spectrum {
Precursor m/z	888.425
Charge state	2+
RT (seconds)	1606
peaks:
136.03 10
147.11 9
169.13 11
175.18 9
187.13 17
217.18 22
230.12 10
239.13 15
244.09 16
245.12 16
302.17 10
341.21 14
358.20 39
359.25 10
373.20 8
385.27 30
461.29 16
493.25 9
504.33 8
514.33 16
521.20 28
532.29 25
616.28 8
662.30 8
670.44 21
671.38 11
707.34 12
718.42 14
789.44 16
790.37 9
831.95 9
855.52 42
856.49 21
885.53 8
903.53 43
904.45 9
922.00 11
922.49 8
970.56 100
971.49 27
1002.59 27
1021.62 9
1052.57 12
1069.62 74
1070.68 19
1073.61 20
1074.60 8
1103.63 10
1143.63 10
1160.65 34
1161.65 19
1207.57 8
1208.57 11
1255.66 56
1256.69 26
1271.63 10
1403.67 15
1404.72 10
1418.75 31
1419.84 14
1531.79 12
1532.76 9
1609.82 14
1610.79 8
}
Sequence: IMGADQSAVNAWANAEK
Reliability: 99%
Chemical formula: C75H118N22O26S; Intensity explained: 47%; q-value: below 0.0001; Protein: Helicase HerA central domain-containing protein (Nmar_1243, A9A1G0); Protein positions: 474-490; Species: Nitrosopumilus maritimus; Neutral mass: 1774.835 Da
Ion assignments:
970.56: b10-17
903.53: y8
855.52: b9-18
1160.65: y11
971.49: b10-17 iso1
1002.59: y9
532.29: y5
217.18: a2
1073.61: y10
1161.65: y11 iso1
514.33: y5-18
789.44: y7
461.29: y4
1403.67: y13
718.42: y6
1531.79: y15
1143.63: y11-17
1404.72: y13 iso1
302.17: b3
1271.63: y12-17
904.45: y8 iso1
831.95: y16^2+
790.37: y7 iso1
147.11: y1
1532.76: y15 iso1
885.53: y8-18
373.20: b4
1074.60: y10 iso1
616.28: b6

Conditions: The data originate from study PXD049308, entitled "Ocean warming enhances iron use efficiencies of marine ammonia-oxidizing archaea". Sample species: Nitrosopumilus maritimus SCM1. The protease here was trypsin. These spectra were measured on Orbitrap Fusion. Fragments were measured at unit resolution, so match them within 0.5 m/z.